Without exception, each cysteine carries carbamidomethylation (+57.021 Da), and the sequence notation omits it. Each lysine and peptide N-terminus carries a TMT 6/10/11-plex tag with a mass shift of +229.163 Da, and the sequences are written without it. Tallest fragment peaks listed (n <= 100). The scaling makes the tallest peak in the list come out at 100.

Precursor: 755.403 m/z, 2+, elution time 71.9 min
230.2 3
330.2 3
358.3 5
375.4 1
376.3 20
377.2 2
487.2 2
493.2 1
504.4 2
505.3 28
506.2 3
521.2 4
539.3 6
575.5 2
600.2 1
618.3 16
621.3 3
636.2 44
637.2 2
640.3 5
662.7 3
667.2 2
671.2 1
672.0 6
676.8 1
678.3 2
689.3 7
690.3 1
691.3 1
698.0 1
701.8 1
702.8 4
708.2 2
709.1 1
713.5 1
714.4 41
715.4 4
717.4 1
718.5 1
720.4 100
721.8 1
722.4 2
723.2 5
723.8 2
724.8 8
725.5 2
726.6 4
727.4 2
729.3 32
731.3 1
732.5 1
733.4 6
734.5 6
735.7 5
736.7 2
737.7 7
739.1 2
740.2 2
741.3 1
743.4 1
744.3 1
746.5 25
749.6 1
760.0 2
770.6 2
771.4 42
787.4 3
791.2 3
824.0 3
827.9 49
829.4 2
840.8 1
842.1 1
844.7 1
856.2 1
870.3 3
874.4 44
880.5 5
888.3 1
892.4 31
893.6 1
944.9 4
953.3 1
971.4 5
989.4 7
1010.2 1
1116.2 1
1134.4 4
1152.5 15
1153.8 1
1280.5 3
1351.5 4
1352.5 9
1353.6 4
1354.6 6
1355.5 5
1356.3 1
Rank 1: QYDSFTYK
ID confidence: 0.99
Modifications: only the fixed ones
Formula: C65[13C]8H106N12[15N]2O20
Theoretical neutral mass: 1508.7917 Da
Share of listed intensity explained: 28%
Backbone bonds with an ion: 7 of 7
Protein's organism: Mus musculus
Measured neutral mass: 1508.791 Da
Fragment assignments:
- 376.3: y1 +K
- 539.3: y2 +Y
- 640.3: y3 +T
- 787.4: y4 +F
- 874.4: y5 +S
- 989.4: y6 +D
- 1152.5: y7 +Y
- 636.2: b3 +QYD
- 723.2: b4 +S
- 870.3: b5 +F
- 618.3: b3-H2O
- 330.2: a1
- 746.5: parent-H2O^2+
- 377.2: y1 isotope
- 637.2: b3 isotope

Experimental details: Origin (species): Mus musculus. Enzymatic digestion was performed using trypsin. MS/MS fragmentation: CID. Fragment tolerance: 0.5 m/z.